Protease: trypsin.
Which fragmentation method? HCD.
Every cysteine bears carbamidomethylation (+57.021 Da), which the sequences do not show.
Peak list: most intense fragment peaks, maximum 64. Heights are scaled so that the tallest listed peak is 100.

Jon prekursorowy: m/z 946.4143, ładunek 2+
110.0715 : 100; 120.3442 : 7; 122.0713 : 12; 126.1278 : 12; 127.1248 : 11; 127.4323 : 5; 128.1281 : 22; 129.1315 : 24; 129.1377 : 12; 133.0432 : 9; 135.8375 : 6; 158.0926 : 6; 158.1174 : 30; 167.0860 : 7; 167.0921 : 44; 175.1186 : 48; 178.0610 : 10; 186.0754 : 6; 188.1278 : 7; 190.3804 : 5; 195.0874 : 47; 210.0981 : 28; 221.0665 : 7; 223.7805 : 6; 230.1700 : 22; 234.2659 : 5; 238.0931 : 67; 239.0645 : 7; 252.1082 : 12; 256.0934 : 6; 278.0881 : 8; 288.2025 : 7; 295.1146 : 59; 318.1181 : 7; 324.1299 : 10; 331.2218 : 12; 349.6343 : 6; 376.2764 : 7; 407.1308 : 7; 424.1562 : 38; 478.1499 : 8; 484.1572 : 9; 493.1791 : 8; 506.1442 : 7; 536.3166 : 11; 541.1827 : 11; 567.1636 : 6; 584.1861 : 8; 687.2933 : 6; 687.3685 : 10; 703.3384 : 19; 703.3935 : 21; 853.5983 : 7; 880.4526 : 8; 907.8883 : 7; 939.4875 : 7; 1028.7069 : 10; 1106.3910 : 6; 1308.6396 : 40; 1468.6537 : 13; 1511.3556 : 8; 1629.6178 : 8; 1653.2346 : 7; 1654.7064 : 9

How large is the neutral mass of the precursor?
It comes to 1890.814 Da, via (m/z − 1.00728) × 2.

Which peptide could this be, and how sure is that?
[Carbamyl]-GHGECPTTENTETFIR (confidence 0.99)

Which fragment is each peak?
110.0715 -> imm H, 133.0432 -> imm C(cam), 158.0926 -> y1-NH3, 167.0921 -> int. HG-CO, 175.1186 -> y1, 195.0874 -> int. HG, 210.0981 -> a2, 238.0931 -> b2, 288.2025 -> y2, 295.1146 -> b3, 324.1299 -> int. HGE, 424.1562 -> b4, 484.1572 -> int. HGEC, 536.3166 -> y4, 584.1861 -> b5, 880.4526 -> y7, 1308.6396 -> y11